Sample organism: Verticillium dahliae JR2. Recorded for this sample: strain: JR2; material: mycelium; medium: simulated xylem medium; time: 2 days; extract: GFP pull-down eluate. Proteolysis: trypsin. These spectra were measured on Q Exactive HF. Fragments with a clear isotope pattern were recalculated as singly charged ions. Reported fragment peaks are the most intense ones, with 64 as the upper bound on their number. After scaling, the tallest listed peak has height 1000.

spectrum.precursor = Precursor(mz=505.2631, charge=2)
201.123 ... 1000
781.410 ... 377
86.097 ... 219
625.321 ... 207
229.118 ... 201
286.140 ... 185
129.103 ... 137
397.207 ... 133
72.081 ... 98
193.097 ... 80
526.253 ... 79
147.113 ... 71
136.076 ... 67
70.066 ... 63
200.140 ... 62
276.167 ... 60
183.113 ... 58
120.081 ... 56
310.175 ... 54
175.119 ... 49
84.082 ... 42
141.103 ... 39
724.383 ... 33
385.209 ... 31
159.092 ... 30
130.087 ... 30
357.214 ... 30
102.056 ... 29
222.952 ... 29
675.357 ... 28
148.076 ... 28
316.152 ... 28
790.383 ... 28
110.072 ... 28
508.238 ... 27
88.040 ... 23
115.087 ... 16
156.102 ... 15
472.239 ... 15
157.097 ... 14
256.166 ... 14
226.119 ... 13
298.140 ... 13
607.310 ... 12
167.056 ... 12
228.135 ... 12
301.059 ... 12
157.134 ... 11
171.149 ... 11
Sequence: DLGVVESYK 99%
PTMs: none
Precursor mass error: -1.1 ppm
Bonds covered: 7 of 8
From protein: CCT-beta (BJF96_g10268, A0A2J8BNP5)
Residues: 489-497
Species: Verticillium dahliae
Stretches of unproven order: D1-L2
Peaks accounted for:
201.123 ... 1000 a2
781.410 ... 377 y7
86.097 ... 219 imm. L/I
625.321 ... 207 y5
229.118 ... 201 b2
286.140 ... 185 b3
129.103 ... 137 y1-H2O
397.207 ... 133 y3
72.081 ... 98 imm. V
193.097 ... 80 none
526.253 ... 79 y4
147.113 ... 71 y1
136.076 ... 67 imm. Y
70.066 ... 63 none
200.140 ... 62 none
276.167 ... 60 none
183.113 ... 58 none
120.081 ... 56 none
310.175 ... 54 y2
175.119 ... 49 none
84.082 ... 42 imm. K-NH3
141.103 ... 39 none
724.383 ... 33 y6
385.209 ... 31 b4
159.092 ... 30 none
130.087 ... 30 y1-NH3
357.214 ... 30 a4
102.056 ... 29 imm. E
222.952 ... 29 none
675.357 ... 28 none
148.076 ... 28 none
316.152 ... 28 internal-VES
790.383 ... 28 none
110.072 ... 28 none
508.238 ... 27 y4-H2O
88.040 ... 23 a1
115.087 ... 16 none
156.102 ... 15 none
472.239 ... 15 none
157.097 ... 14 internal-GV
256.166 ... 14 internal-GVV
226.119 ... 13 none
298.140 ... 13 internal-VES-H2O
607.310 ... 12 y5-H2O
167.056 ... 12 none
228.135 ... 12 none
301.059 ... 12 none
157.134 ... 11 none
171.149 ... 11 none